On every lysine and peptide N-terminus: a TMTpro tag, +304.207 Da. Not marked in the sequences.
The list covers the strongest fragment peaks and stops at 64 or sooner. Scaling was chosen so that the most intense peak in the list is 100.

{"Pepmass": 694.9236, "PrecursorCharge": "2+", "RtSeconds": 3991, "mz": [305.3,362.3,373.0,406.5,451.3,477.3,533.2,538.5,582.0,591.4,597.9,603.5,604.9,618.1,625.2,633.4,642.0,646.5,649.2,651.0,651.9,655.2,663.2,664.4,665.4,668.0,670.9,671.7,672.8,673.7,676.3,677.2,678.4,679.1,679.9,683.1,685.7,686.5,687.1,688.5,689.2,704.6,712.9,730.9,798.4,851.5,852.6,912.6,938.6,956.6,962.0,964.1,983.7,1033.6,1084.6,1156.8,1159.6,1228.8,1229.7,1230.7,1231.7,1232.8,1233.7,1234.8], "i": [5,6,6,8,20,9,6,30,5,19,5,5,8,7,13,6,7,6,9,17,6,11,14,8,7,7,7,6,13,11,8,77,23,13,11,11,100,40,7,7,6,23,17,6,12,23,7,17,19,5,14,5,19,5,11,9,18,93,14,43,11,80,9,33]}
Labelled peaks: {"451.3": "y1 +K", "538.5": "y2 +S", "798.4": "y4 +LF", "912.6": "y5 +N", "983.7": "y6 +A", "406.5": "b1 +T", "477.3": "b2 +A", "591.4": "b3 +N", "704.6": "b4 +L", "851.5": "b5 +F", "938.6": "b6 +S", "685.7": "parent-H2O²⁺", "852.6": "b5 13C"}
Putative IDs:
* TANLFSK	confident, 98%
PTMs: only the fixed ones
Monoisotopic mass: 1387.8320 Da
Neutral mass: 1387.833 Da

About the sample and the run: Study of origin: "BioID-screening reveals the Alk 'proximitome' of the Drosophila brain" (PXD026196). organism=Drosophila melanogaster. The sample: material: larval brain; extract: streptavidin pull-down of biotinylated proteins. The enzyme used for digestion was trypsin. These are CID spectra acquired on Orbitrap Fusion Lumos. Fragment tolerance: 0.5 m/z.